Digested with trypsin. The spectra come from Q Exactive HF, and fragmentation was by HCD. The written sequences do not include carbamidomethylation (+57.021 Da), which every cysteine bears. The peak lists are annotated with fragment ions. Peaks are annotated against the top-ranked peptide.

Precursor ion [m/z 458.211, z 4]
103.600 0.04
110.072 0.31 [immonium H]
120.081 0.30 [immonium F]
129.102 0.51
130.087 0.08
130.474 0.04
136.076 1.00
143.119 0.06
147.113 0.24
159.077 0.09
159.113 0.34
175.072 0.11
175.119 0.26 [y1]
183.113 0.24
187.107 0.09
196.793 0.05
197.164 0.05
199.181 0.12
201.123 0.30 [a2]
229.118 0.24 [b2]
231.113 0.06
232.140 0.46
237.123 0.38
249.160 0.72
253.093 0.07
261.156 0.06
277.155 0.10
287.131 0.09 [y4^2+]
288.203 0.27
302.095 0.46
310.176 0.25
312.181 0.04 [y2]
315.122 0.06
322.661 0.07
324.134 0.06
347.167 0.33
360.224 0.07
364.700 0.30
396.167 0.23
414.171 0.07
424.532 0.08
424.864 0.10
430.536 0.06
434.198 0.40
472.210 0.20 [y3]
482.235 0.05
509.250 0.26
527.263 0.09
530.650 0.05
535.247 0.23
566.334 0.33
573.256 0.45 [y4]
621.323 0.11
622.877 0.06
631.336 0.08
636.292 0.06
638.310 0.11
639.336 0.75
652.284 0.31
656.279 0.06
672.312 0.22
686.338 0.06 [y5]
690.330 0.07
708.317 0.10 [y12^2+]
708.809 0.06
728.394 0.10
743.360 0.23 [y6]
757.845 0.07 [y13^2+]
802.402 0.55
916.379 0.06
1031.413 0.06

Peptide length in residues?
Length: 16 residues.

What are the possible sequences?
1. LDSVADHDSFGLTCHR: 0.99

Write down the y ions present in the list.
y1, y2, y3, y4, y5, y6, y12 and y13.

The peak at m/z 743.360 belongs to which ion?
Peak at m/z 743.360, assigned y6: the last 6 residues (GLTCHR), charge 1+.